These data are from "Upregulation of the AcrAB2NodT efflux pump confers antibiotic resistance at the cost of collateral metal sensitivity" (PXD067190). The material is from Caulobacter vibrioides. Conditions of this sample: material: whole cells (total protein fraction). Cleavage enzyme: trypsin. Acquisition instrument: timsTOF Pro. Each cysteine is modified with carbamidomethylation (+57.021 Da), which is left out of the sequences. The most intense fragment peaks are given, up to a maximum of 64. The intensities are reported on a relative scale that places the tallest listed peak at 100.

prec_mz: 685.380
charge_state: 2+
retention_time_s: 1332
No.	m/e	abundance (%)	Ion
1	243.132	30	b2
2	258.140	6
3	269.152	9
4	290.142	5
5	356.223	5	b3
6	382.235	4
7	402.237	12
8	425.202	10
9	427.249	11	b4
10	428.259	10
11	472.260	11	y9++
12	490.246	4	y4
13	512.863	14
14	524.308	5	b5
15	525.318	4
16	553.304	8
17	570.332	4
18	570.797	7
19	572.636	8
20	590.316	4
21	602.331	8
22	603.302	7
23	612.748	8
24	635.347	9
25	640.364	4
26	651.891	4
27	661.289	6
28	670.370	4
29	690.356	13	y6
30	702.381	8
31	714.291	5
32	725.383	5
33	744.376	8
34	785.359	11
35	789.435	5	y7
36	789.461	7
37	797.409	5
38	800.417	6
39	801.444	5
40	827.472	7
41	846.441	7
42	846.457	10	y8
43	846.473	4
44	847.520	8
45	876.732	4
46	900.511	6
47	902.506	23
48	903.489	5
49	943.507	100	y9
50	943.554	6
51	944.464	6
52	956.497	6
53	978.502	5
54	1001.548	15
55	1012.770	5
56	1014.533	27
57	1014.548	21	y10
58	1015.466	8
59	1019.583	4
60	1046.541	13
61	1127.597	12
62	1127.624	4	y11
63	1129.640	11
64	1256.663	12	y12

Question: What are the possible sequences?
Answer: IELAPGVTVDEVK
Confidence: 99%

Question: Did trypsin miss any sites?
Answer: Missed sites: 0.

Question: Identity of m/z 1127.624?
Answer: mz=1127.624; ion=y11; description=the last 11 residues (LAPGVTVDEVK), charge 1+

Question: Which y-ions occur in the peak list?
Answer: y4, y6, y7, y8, y9, y10, y11 and y12.

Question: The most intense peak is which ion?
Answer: That's y9 at m/z 943.507, in other words the last 9 residues (PGVTVDEVK), charge 1+.